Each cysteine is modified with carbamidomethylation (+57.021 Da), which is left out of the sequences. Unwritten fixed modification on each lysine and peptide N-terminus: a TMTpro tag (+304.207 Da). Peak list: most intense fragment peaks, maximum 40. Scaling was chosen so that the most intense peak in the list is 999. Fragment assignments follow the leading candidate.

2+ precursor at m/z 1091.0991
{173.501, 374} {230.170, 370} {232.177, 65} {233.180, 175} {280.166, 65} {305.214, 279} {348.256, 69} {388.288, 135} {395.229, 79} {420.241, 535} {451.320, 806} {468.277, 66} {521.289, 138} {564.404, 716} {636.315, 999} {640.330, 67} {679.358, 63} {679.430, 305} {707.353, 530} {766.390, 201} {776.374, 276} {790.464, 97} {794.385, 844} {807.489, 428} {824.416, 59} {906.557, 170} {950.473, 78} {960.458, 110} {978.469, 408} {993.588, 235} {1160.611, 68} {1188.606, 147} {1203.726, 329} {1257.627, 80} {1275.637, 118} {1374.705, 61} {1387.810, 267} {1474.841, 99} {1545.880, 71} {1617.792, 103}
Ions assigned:
intact tag: 305.21
internal PSPL: 395.23
b1: 420.24
y1: 451.32
b2: 521.29
y2: 564.40
b3: 636.32
internal PLSVQD: 640.33
a4: 679.36
y3: 679.43
b4: 707.35
a5: 766.39
b5-H2O: 776.37
y4-NH3: 790.46
b5: 794.39
y4: 807.49
y5: 906.56
a7: 950.47
b7-H2O: 960.46
b7: 978.47
y6: 993.59
a9: 1160.61
b9: 1188.61
y8: 1203.73
b10-H2O: 1257.63
b10: 1275.64
b11: 1374.71
y10: 1387.81
y11: 1474.84
y12: 1545.88
b13: 1617.79
Candidate peptides: {"DTDASPSPLSVQDLK": "99%"}
Modified residues: only the fixed ones
Chemical formula: C82[13C]14H159N19[15N]4O33
Mass error: +0.7 ppm
Matched intensity: 86%
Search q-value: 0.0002
Protein: SURP and G-patch domain-containing protein 1 (Sugp1, Q68FU8)
Protein's organism: Rattus norvegicus
Measured neutral mass: 2180.184 Da
Residues the ladder does not order: P6-S7, P8-L9

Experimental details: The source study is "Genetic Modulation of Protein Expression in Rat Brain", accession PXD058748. Species: Rattus norvegicus. Digestion was done with trypsin. Instrument: Orbitrap Fusion, HCD.